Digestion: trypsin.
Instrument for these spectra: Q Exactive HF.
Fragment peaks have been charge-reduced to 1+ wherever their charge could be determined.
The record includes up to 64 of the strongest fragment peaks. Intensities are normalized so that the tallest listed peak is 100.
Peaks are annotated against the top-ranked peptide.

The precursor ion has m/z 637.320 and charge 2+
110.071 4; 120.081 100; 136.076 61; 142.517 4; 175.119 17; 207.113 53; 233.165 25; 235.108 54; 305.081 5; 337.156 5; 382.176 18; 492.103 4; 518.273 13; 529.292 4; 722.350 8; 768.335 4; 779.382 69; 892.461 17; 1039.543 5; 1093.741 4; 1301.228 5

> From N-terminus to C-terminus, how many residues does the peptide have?
It has 12 residues.

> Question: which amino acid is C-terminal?
Residue: arginine (R).

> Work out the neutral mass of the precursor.
Using (m/z − 1.00728) × 2, the mass is 1272.625 Da.

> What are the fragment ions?
175.119 is y1 +R; 518.273 is y5; 722.350 is y7 +GF; 779.382 is y8 +G; 892.461 is y9 +L; 1039.543 is y10 +F; 235.108 is b2 +AY; 382.176 is b3 +F; 207.113 is a2; 120.081 is F immonium; 136.076 is Y immonium

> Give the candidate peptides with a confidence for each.
- AYFLGGFGSAQR, probability 99%

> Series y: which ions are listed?
y1, y5, y7, y8, y9 and y10.

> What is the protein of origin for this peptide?
Serine/threonine-protein phosphatase 2A activator (SMACR_03446, A0A8S8ZVF7), residues 279 to 290.